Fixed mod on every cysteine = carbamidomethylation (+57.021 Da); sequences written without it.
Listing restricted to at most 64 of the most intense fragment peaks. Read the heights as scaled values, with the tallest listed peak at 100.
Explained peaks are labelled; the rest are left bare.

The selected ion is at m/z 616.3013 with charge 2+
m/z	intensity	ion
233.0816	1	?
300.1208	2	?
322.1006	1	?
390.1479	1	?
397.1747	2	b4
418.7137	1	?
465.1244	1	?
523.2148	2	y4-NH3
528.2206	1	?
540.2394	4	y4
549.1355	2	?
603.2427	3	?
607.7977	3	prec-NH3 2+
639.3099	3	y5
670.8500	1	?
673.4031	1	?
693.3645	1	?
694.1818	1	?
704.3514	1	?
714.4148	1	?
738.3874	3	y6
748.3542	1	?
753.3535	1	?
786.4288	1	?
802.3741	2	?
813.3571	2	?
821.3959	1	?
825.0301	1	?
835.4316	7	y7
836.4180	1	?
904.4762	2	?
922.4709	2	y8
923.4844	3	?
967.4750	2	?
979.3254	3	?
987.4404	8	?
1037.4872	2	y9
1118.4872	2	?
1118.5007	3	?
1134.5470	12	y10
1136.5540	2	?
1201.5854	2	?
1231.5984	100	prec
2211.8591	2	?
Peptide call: PPDSPVVYSDR
Estimated confidence: 0.99
Calculated monoisotopic mass: 1230.5881 Da; From protein: LIM and cysteine-rich domains protein 1 (LMCD1, Q9NZU5); Location: 251-261; Protein's organism: Homo sapiens; Measured neutral mass: 1230.588 Da; Specificity: one end was not made by the enzyme; Residues the ladder does not order: Y8-R11

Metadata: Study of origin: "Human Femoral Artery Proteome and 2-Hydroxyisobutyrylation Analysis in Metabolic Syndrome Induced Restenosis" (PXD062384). Biological source: Homo sapiens. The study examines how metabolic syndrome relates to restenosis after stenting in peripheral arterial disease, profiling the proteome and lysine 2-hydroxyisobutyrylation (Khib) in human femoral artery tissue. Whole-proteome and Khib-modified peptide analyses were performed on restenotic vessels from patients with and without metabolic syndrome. Protease used: trypsin. Note that the instrument was timsTOF Pro. Note that fragments of known charge are reported as if singly charged.